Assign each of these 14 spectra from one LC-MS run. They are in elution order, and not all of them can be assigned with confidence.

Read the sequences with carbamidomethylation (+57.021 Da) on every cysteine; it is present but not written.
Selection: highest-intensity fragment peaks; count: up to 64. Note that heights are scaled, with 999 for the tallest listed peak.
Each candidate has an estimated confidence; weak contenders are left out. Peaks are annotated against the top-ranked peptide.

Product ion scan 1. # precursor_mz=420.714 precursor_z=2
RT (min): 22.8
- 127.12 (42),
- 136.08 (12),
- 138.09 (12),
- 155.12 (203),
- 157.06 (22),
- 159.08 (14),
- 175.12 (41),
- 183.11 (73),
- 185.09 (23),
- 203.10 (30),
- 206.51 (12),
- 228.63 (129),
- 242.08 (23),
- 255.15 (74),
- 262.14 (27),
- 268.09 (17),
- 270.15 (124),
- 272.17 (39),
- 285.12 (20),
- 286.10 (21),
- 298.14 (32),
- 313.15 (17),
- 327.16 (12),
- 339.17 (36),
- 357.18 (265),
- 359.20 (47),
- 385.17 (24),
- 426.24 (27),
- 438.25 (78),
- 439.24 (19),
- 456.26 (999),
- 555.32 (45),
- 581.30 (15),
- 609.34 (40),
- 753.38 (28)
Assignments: 175.12: y1 +R, 272.17: y2 +P, 359.20: y3 +S, 456.26: y4 +P, 228.63: y4(2+), 555.32: y5 +V, 753.38: y7 +DT[-18.0106], 286.10: b3 +SDT[-18.0106], 385.17: b4 +V, 255.15: y2-NH3, 438.25: y4-H2O, 268.09: b3-H2O, 357.18: a4, 155.12: internal T[-18.0106]V-CO, 183.11: internal T[-18.0106]V, 185.09: internal PS, 298.14: internal DT[-18.0106]V
First choice: SDT[-18.0106]VPSPR, 45% / SD[-18.0106]TVPSPR, 30% / S[-18.0106]DTVPSPR, 15%
The peaks do not settle the modification site.

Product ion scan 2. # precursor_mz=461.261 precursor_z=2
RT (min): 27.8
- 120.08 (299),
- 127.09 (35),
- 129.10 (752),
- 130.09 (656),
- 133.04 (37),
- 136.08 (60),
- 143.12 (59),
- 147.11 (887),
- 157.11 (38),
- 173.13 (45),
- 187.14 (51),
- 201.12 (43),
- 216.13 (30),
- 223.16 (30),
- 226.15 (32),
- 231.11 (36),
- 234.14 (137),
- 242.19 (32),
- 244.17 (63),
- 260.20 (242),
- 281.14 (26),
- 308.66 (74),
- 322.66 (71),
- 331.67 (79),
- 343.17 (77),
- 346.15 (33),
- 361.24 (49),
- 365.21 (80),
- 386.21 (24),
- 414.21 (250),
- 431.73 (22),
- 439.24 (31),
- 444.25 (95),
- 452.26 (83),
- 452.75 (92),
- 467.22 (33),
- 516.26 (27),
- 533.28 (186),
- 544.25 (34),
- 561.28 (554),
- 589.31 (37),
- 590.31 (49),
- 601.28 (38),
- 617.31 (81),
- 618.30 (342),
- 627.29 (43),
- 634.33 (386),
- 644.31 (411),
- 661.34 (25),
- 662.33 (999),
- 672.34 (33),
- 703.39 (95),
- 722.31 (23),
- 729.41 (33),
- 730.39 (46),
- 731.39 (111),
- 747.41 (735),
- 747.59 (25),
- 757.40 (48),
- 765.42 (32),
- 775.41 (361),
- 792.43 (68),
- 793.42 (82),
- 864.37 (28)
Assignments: 147.11: y1 +K, 260.20: y2 +L, 361.24: y3 +T, 765.42: y7, 343.17: b3 +RGE, 414.21: b4 +A, 561.28: b5 +F, 281.14: b5(2+), 662.33: b6 +T, 331.67: b6(2+), 775.41: b7 +L, 129.10: y1-H2O, 130.09: y1-NH3, 242.19: y2-H2O, 544.25: b5-NH3, 644.31: b6-H2O, 322.66: b6-H2O(2+), 757.40: b7-H2O, 386.21: a4, 533.28: a5, 634.33: a6, 747.41: a7, 452.26: prec-H2O(2+), 120.08: immonium F, 452.75: prec-H2O(2+) iso1
First choice: RGEAFTLK, 99%

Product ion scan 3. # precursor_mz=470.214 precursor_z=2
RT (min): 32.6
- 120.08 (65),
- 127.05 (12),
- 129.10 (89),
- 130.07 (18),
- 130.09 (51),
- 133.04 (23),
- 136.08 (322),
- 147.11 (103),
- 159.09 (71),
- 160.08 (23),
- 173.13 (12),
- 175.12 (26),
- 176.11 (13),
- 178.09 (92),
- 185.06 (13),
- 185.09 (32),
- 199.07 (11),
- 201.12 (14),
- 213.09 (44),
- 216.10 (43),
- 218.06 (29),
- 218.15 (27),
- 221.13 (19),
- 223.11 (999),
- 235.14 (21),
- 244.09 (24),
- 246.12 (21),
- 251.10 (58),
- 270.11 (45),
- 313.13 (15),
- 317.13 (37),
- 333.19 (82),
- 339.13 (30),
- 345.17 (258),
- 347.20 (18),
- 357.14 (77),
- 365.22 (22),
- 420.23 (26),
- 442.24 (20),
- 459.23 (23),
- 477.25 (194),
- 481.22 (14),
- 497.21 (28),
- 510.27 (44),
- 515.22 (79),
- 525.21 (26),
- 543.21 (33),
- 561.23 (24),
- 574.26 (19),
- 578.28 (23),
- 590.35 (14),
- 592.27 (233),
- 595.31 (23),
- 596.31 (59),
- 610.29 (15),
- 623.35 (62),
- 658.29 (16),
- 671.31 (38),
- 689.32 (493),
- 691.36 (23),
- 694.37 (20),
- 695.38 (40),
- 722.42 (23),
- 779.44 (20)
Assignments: 147.11: y1 +K, 333.19: y2 +W, 420.23: y3 +S, 477.25: y4 +G, 592.27: y5 +D, 689.32: y6 +P, 345.17: y6(2+), 251.10: b2 +SY, 129.10: y1-H2O, 130.09: y1-NH3, 459.23: y4-H2O, 574.26: y5-H2O, 671.31: y6-H2O, 223.11: a2, 185.09: internal PD-CO, 213.09: internal PD, 270.11: internal PDG, 357.14: internal PDGS, 136.08: immonium Y, 159.09: immonium W
First choice: SYPDGSWK, 99%

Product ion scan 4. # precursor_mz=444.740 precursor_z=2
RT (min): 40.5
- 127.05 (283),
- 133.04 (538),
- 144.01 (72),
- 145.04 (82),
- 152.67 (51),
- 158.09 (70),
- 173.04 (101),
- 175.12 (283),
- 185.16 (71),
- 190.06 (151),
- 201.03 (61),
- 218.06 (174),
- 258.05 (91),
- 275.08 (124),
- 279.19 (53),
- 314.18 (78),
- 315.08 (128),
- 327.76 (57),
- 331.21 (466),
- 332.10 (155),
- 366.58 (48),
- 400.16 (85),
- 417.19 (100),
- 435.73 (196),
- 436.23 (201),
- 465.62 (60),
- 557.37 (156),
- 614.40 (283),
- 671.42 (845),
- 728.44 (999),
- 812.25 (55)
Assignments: 175.12: y1 +R, 331.21: y3 +GV, 557.37: y5 +LL, 279.19: y5(2+), 614.40: y6 +G, 671.42: y7 +G, 728.44: y8 +G, 218.06: b2 +CG, 275.08: b3 +G, 332.10: b4 +G, 158.09: y1-NH3, 314.18: y3-NH3, 133.04: a1, 190.06: a2, 435.73: prec-H2O(2+), 436.23: prec-NH3(2+)
First choice: CGGGLLGVR, 99%

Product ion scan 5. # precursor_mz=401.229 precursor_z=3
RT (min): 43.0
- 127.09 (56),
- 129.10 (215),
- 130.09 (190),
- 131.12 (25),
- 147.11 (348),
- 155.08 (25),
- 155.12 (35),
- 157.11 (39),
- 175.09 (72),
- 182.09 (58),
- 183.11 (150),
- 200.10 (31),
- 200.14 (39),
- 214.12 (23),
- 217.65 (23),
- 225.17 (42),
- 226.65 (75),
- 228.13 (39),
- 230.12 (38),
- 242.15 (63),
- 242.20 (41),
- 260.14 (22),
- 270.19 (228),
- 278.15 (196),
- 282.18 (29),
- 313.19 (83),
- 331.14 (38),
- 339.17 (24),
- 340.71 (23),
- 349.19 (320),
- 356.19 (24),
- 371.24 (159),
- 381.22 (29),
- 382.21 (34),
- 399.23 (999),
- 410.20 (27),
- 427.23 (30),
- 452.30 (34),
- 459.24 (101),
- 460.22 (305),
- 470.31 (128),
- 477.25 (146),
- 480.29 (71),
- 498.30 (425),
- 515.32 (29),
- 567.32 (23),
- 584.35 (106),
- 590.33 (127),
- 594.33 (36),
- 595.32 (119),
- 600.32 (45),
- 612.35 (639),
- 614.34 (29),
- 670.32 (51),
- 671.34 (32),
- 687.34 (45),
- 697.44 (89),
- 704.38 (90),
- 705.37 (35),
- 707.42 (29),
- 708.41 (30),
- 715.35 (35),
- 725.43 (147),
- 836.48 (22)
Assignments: 147.11: y1 +K, 278.15: y2 +M, 349.19: y3 +A, 477.25: y4 +Q, 590.33: y5 +L, 704.38: y6 +N, 270.19: b2 +RL, 399.23: b3 +E, 498.30: b4 +V, 612.35: b5 +N, 725.43: b6 +L, 129.10: y1-H2O, 130.09: y1-NH3, 260.14: y2-H2O, 459.24: y4-H2O, 460.22: y4-NH3, 687.34: y6-NH3, 127.09: b2-NH3(2+), 381.22: b3-H2O, 382.21: b3-NH3, 480.29: b4-H2O, 594.33: b5-H2O, 595.32: b5-NH3, 707.42: b6-H2O, 708.41: b6-NH3, 242.20: a2, 371.24: a3, 470.31: a4, 584.35: a5, 697.44: a6, 200.10: internal QA, 200.14: internal NL-CO, 214.12: internal VN, 228.13: internal NL, 242.15: internal LQ, 313.19: internal LQA, 331.14: internal QAM, 356.19: internal NLQ, 427.23: internal NLQA
First choice: RLEVNLQAMK, 99%

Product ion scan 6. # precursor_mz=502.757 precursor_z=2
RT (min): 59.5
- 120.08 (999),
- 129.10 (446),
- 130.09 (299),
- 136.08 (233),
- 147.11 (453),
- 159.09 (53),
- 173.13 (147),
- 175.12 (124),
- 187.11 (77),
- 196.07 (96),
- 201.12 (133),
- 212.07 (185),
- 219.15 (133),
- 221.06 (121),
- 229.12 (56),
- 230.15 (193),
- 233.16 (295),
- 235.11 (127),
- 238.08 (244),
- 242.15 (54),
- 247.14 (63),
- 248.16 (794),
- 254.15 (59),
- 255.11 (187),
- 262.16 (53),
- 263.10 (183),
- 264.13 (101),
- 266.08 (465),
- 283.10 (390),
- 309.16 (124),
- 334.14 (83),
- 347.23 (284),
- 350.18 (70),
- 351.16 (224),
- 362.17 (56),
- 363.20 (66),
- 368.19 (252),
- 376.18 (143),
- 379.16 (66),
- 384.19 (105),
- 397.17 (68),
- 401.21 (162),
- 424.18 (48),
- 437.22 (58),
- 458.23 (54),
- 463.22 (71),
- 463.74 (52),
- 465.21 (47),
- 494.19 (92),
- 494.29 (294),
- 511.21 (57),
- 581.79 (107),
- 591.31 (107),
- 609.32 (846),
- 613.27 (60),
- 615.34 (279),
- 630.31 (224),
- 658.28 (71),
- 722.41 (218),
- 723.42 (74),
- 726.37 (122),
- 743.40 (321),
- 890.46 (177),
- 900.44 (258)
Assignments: 147.11: y1 +K, 248.16: y2 +T, 347.23: y3 +V, 494.29: y4 +F, 609.32: y5 +D, 722.41: y6 +L, 890.46: y8 +N[-17.0265]A, 212.07: b2 +NN[-17.0265], 283.10: b3 +A, 511.21: b5 +LD, 658.28: b6 +F, 129.10: y1-H2O, 130.09: y1-NH3, 230.15: y2-H2O, 591.31: y5-H2O, 437.22: y8-NH3(2+), 266.08: b3-NH3, 379.16: b4-NH3, 494.19: b5-NH3, 255.11: a3, 173.13: internal VT-CO, 201.12: internal VT, 219.15: internal FV-CO, 229.12: internal LD, 235.11: internal DF-CO, 247.14: internal FV, 263.10: internal DF, 362.17: internal DFV, 376.18: internal LDF, 397.17: internal N[-17.0265]ALD, 120.08: immonium F
First choice: NN[-17.0265]ALDFVTK, 45% / N[-17.0265]NALDFVTK, 30%
The peaks do not settle the modification site.

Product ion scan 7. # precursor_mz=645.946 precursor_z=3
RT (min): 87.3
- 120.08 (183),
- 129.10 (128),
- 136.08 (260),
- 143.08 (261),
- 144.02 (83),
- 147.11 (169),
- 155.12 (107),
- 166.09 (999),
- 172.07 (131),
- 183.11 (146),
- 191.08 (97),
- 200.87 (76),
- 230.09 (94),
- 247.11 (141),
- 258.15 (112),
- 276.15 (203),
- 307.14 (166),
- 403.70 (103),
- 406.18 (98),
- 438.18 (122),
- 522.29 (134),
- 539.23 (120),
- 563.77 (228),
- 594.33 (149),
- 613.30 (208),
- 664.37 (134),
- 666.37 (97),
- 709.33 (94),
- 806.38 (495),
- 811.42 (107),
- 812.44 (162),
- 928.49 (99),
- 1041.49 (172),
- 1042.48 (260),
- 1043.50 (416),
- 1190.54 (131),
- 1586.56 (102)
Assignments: 147.11: y1 +K, 307.14: y2 +C, 438.18: y3 +M, 539.23: y4 +T, 709.33: y6 +GL, 806.38: y7 +P, 403.70: y7(2+), 129.10: y1-H2O, 191.08: a2, 120.08: immonium F, 136.08: immonium Y
First choice: SMNGFMYGNQPGLTMCK, 90%

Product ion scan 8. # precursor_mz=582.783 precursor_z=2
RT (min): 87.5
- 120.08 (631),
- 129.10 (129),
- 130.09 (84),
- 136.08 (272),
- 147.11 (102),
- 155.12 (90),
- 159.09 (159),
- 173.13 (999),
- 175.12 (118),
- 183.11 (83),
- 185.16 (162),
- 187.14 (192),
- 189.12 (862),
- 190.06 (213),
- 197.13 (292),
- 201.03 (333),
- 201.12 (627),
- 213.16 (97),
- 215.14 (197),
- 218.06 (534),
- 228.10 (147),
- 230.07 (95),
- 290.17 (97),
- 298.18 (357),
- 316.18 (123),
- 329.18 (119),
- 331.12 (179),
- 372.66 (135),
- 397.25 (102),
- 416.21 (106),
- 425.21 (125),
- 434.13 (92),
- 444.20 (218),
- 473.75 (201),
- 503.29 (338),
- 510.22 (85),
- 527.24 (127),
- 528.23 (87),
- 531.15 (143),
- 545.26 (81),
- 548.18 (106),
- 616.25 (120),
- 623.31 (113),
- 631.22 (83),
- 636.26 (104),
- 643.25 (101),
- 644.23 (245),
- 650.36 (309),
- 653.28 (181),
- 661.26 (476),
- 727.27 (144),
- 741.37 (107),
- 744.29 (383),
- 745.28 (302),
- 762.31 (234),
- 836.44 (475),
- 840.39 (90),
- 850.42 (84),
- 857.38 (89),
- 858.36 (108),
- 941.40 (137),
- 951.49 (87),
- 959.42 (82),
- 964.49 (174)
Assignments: 189.12: y2 +VA, 290.17: y3 +T, 218.06: b2 +GC, 434.13: b4 +TD, 548.18: b5 +N, 661.26: b6 +L, 762.31: b7 +T, 531.15: b5-NH3, 643.25: b6-H2O, 644.23: b6-NH3, 744.29: b7-H2O, 745.28: b7-NH3, 857.38: b8-H2O, 858.36: b8-NH3, 190.06: a2, 298.18: internal TLT-H2O, 316.18: internal TLT, 329.18: internal NLT, 331.12: internal TDN, 444.20: internal TDNL
First choice: GCTDNLTLTVA, 99%

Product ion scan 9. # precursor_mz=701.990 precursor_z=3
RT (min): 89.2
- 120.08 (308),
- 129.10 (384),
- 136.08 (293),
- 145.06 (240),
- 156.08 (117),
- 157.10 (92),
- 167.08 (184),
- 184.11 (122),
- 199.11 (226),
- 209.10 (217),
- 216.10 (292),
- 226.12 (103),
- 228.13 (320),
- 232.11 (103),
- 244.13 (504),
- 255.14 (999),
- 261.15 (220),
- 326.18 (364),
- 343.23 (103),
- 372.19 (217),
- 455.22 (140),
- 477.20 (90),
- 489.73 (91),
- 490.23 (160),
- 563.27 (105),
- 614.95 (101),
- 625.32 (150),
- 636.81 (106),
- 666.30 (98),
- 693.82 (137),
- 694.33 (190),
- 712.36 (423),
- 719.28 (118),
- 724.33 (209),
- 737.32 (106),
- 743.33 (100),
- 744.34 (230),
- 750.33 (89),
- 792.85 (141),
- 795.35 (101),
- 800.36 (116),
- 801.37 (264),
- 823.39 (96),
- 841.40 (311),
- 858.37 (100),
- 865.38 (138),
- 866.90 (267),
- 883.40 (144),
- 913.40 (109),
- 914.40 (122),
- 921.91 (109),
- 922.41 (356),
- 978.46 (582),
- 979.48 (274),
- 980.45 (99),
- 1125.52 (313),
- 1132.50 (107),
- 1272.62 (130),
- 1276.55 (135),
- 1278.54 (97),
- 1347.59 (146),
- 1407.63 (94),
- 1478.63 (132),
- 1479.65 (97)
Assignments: 255.14: y2 +HV, 326.18: y3 +A, 455.22: y4 +E, 625.32: y6 +GL, 712.36: y7 +S, 841.40: y8 +E, 978.46: y9 +H, 489.73: y9(2+), 1125.52: y10 +F, 563.27: y10(2+), 1272.62: y11 +F, 636.81: y11(2+), 693.82: y12(2+) +N, 744.34: y13(2+) +T, 801.37: y14(2+) +N, 866.90: y15(2+) +M, 980.45: y17(2+) +VQ, 145.06: b2 +SG, 244.13: b3 +V, 372.19: b4 +Q, 1479.65: b13, 823.39: y8-H2O, 792.85: y14-NH3(2+), 858.37: y15-NH3(2+), 921.91: y16-H2O(2+), 922.41: y16-NH3(2+), 226.12: b3-H2O, 129.10: internal GV-CO, 157.10: internal GV, 209.10: internal AH, 216.10: internal NT, 228.13: internal VQ, 120.08: immonium F, 694.33: y12(2+) iso1
First choice: SGVQMNTNFFHESGLEAHV, 99%

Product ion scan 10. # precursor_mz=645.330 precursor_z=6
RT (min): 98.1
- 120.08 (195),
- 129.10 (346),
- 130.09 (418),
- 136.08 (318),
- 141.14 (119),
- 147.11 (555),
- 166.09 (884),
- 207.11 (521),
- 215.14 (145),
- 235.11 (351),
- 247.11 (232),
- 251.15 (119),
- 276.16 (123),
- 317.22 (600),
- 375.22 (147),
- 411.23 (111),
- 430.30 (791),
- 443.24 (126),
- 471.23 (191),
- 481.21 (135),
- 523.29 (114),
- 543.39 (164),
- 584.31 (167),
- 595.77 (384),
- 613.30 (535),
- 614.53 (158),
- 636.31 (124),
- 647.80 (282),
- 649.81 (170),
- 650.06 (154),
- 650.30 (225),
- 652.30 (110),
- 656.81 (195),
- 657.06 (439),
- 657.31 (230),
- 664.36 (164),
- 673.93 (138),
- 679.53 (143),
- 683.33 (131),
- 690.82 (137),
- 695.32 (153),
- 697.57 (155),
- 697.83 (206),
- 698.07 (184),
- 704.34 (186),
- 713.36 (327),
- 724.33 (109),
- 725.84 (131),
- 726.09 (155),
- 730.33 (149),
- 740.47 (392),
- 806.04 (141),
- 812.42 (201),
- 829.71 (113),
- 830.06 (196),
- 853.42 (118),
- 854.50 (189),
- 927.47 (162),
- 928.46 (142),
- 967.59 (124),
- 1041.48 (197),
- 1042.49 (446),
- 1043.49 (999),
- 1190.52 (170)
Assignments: 147.11: y1 +K, 317.22: y3 +GL, 430.30: y4 +L, 543.39: y5 +L, 740.47: y8 +GGT[-18.0106], 854.50: y9 +N, 967.59: y10 +L, 235.11: b2 +SF, 471.23: b4 +VH, 584.31: b5 +L, 713.36: b6 +E, 647.80: b11(2+), 704.34: b12(2+) +L, 730.33: b19(3+), 806.04: b21(3+) +VQ, 829.71: b22(3+) +A, 129.10: y1-H2O, 130.09: y1-NH3, 207.11: a2, 443.24: a4, 695.32: internal PMSHEL, 120.08: immonium F, 136.08: immonium Y
First choice: SFVHLEPMSHELPCGHTQTVQAHYILNGGT[-18.0106]LLGLK, 40%

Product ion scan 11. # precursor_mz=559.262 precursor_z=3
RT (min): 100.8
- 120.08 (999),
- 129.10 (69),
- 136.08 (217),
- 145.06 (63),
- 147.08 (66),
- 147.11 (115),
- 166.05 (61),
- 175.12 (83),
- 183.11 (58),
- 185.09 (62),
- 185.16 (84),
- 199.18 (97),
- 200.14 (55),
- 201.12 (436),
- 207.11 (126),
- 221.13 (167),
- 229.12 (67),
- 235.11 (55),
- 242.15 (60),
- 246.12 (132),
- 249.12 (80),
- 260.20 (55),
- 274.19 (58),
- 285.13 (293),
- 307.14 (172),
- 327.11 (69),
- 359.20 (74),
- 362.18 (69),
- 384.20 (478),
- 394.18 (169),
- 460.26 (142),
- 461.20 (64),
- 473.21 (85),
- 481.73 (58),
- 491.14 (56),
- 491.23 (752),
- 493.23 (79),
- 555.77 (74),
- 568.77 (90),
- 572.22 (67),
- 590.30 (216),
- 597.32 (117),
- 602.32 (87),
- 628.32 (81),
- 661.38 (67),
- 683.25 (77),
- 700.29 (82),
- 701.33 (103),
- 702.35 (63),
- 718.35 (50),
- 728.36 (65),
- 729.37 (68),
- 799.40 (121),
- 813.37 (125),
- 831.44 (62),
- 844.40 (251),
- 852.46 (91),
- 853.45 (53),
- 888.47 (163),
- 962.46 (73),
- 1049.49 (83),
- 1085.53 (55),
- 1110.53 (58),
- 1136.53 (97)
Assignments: 175.12: y1 +R, 274.19: y2 +V, 460.26: y3 +W, 597.32: y4 +H, 728.36: y5 +M, 799.40: y6 +A, 962.46: y7 +Y, 481.73: y7(2+), 1049.49: y8 +S, 1136.53: y9 +S, 568.77: y9(2+), 145.06: b2 +SG, 473.21: y7-NH3(2+), 120.08: immonium F, 136.08: immonium Y
First choice: SGFTFSSYAMHWVR, 99%

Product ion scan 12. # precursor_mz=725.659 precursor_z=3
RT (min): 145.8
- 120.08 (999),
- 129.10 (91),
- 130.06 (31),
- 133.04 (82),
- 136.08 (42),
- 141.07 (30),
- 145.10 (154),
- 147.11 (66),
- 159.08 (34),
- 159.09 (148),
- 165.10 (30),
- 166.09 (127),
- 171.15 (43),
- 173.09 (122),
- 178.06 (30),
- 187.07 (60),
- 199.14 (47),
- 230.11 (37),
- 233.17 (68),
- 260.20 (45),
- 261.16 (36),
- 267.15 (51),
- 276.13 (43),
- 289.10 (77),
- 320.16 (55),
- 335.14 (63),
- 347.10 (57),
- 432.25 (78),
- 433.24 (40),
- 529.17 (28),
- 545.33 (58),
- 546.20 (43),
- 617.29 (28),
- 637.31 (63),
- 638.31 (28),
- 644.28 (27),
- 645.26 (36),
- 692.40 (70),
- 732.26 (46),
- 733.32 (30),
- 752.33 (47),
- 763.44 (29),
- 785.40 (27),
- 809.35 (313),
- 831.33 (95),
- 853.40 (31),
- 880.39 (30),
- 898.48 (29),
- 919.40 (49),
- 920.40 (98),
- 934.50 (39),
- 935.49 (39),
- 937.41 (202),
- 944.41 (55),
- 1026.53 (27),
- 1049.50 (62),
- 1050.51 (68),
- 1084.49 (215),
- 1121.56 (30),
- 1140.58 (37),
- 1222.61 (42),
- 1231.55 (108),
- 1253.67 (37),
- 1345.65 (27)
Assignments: 166.09: y1 +F, 637.31: y4 +REW, 752.33: y5 +D, 809.35: y6 +G, 937.41: y7 +Q, 1084.49: y8 +F, 1231.55: y9 +F, 187.07: b2 +GE, 347.10: b3 +C, 546.20: b5 +QA, 732.26: b7 +EG, 831.33: b8 +V, 944.41: b9 +L, 919.40: y7-H2O, 920.40: y7-NH3, 529.17: b5-NH3, 159.08: a2, 233.17: internal LF-CO, 261.16: internal LF, 276.13: internal FQ, 289.10: internal CQ, 120.08: immonium F, 133.04: immonium C(cam), 159.09: immonium W
First choice: GECQAEGVLFFQGDREWF, 99%

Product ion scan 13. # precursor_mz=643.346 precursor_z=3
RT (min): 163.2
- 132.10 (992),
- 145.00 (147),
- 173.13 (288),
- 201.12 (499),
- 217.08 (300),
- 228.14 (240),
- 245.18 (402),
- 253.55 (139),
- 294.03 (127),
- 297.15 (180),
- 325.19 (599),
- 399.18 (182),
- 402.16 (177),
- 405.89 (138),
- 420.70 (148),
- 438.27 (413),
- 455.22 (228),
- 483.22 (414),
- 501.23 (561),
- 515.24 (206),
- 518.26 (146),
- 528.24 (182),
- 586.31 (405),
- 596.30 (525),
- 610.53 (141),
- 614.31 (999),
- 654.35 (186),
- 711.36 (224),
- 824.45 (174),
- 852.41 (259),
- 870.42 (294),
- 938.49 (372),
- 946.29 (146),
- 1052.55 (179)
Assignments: 132.10: y1 +L, 245.18: y2 +L, 501.23: b6, 614.31: b7 +I, 711.36: b8 +P, 824.45: b9 +I, 938.49: b10 +N, 297.15: b4-H2O, 483.22: b6-H2O, 596.30: b7-H2O, 586.31: a7, 173.13: internal IS-CO, 201.12: internal IS, 217.08: internal SE, 228.14: internal IN, 325.19: internal PIN, 438.27: internal IPIN, 654.35: internal PINISE
First choice: VGSAADIPINISETDLSLL, 90%

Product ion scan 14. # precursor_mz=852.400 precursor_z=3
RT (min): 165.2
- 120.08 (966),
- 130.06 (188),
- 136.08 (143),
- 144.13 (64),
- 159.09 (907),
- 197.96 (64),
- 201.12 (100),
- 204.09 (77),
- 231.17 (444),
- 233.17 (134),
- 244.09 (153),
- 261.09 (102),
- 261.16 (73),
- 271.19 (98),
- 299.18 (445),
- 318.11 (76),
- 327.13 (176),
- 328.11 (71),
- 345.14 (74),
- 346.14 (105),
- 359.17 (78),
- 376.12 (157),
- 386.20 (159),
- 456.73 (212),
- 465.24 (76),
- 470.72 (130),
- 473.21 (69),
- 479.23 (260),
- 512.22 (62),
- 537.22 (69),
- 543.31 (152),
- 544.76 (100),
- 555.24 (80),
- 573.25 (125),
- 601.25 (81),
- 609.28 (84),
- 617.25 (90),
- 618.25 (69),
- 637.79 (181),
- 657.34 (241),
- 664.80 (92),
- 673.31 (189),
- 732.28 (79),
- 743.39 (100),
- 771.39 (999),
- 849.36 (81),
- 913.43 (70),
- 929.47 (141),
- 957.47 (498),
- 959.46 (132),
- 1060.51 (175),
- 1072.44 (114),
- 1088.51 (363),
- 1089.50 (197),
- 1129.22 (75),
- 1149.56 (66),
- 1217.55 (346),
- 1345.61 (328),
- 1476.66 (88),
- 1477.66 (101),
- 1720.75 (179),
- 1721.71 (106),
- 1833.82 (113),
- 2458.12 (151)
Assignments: 231.17: y2 +IV, 299.18: b3 +RAA, 543.31: b5 +PF, 657.34: b6 +N, 771.39: b7 +N, 386.20: b7(2+), 957.47: b8 +W, 479.23: b8(2+), 1088.51: b9 +M, 544.76: b9(2+), 1217.55: b10 +E, 609.28: b10(2+), 637.79: b11(2+) +G, 1345.61: b12 +A, 673.31: b12(2+), 1476.66: b13 +M, 1720.75: b15 +ED, 1833.82: b16 +L, 470.72: b8-NH3(2+), 664.80: b12-NH3(2+), 271.19: a3, 1060.51: a9, 233.17: internal FI-CO, 244.09: internal QD, 261.09: internal ME, 261.16: internal FI, 318.11: internal MEG, 345.14: internal QDT, 359.17: internal PFN, 376.12: internal MED, 120.08: immonium F, 159.09: immonium W, 1477.66: b13 iso1
First choice: RAAPFNNWMEGAMEDLQDTFIV, 90%

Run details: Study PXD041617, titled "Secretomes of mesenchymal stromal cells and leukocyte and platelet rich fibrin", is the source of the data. organism=Homo sapiens. The sample: material: L-PRF conditioned medium; extract: conditioned medium, 3 kDa ultrafiltration. The protease used was trypsin. Recorded with HCD fragmentation (instrument: LTQ Orbitrap Elite).